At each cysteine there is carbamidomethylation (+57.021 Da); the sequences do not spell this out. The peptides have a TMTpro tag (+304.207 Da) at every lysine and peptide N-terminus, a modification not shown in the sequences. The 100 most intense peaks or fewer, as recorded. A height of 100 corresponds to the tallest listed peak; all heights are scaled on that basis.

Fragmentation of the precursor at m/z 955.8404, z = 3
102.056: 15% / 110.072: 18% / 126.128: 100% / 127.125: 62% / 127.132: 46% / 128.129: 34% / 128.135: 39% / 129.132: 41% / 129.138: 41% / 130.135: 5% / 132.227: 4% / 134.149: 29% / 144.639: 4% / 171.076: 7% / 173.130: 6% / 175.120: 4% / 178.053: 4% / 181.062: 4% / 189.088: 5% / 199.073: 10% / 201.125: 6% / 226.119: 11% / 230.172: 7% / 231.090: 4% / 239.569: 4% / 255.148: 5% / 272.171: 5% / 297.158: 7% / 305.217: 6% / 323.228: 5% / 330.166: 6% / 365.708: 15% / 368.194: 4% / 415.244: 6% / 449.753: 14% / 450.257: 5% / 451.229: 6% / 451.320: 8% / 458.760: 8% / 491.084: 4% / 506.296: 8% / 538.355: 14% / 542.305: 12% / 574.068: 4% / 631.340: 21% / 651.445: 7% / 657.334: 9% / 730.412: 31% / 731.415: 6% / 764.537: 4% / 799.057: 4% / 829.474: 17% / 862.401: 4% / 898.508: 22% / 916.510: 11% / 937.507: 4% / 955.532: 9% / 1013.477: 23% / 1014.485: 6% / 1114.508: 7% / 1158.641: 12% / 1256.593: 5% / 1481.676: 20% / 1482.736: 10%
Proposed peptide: GPGDVVSIEILPGAAATPSGDDAQAPR
Assignment confidence: 0.99
Molecular formula: C117[13C]7H202N32[15N]2O43; Error: +5.3 ppm; Cleavages seen: 13 of 26; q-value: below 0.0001; Source protein: Formin-like protein 1 (Fmnl1, Q9JL26); Protein positions: 493-519; Species: Mus musculus; Order not fixed by the main ion series: G1-D4, I8-E9, P12-A14, P18-D21, A23-A25
Marked peaks: 175.120 = y(1); 272.171 = y(2); 542.305 = y(5); 657.334 = y(6); 1013.477 = y(10); 1114.508 = y(11); 1256.593 = y(13); 1481.676 = y(16); 631.340 = b(4); 730.412 = b(5); 829.474 = b(6); 916.510 = b(7); 1158.641 = b(9); 255.148 = y(2)-NH3; 898.508 = b(7)-H2O; 173.130 = int. SI-CO; 201.125 = int. SI; 226.119 = int. PGA; 297.158 = int. QAP; 330.166 = int. SIE; 368.194 = int. AQAP; 102.056 = E immonium; 305.217 = cleaved tag; 126.128 = tag reporter; 127.125 = tag reporter; 127.132 = tag reporter; 128.129 = tag reporter; 128.135 = tag reporter; 129.132 = tag reporter; 129.138 = tag reporter; 130.135 = tag reporter; 134.149 = tag reporter; 731.415 = b(5) isotope; 1014.485 = y(10) isotope

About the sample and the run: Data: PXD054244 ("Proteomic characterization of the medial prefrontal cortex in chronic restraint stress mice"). Organism(s): Mus musculus. Sample details: material: medial prefrontal cortex. Protease for the digest: trypsin. Acquisition instrument: Orbitrap Fusion Lumos.